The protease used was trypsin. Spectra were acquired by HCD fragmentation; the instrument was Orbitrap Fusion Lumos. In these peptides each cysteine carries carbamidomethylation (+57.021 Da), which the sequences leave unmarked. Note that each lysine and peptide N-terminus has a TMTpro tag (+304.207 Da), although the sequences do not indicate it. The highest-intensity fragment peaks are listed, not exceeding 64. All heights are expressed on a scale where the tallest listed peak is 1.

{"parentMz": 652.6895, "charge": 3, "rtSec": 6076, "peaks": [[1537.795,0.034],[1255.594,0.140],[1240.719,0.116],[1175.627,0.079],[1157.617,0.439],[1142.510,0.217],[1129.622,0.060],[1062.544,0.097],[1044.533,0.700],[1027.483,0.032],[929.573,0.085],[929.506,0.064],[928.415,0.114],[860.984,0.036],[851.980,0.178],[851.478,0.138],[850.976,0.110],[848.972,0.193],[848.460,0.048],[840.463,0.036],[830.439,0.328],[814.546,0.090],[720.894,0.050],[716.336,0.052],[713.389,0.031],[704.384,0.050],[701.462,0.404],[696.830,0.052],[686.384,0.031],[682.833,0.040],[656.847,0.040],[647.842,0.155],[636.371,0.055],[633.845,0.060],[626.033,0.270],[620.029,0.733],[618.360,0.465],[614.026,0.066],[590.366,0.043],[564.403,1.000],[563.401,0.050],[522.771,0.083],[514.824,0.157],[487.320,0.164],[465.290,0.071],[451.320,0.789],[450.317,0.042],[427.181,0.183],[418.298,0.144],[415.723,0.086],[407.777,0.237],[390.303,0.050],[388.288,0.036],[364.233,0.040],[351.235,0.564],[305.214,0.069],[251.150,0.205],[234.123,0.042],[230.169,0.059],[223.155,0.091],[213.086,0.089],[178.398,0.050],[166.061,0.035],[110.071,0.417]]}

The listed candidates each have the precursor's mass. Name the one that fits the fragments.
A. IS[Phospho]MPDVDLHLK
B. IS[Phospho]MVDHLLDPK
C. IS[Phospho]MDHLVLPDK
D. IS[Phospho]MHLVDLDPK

IS[Phospho]MPDVDLHLK (A). Matched b and y ions per candidate: 18 for A, 5 for B, 5 for C and 5 for D.

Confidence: 0.99
Peak labels: y(2) = 564.40, y(1) = 451.32, precursor-H3PO4 3+ = 620.03, b(7)-H3PO4 = 1044.53, y(3) 2+ = 351.24, b(3)-H3PO4 = 618.36, b(8)-H3PO4 = 1157.62, immonium H = 110.07, y(3) = 701.46, b(5)-H3PO4 = 830.44, y(4) 2+ = 407.78, b(7) = 1142.51, LH internal = 251.15, PDVD internal = 427.18, b(2)-H3PO4 = 487.32, y(6) 2+ = 514.82, b(9)-H3PO4 2+ = 647.84, b(1) = 418.30, b(8) = 1255.59, y(8) = 1240.72, b(5) = 928.42, LH-CO internal = 223.16, y(4) = 814.55, PD internal = 213.09, y(5) = 929.57, y(5) 2+ = 465.29, whole tag = 305.21, b(6)-H3PO4 = 929.51, b(3) = 716.34, b(9) 2+ = 696.83, b(10)-H3PO4 2+ = 704.38, y(10)-H3PO4 2+ = 720.89, a(1) = 390.30, LHL internal = 364.23, b(6) = 1027.48, y(9) 2+ = 686.38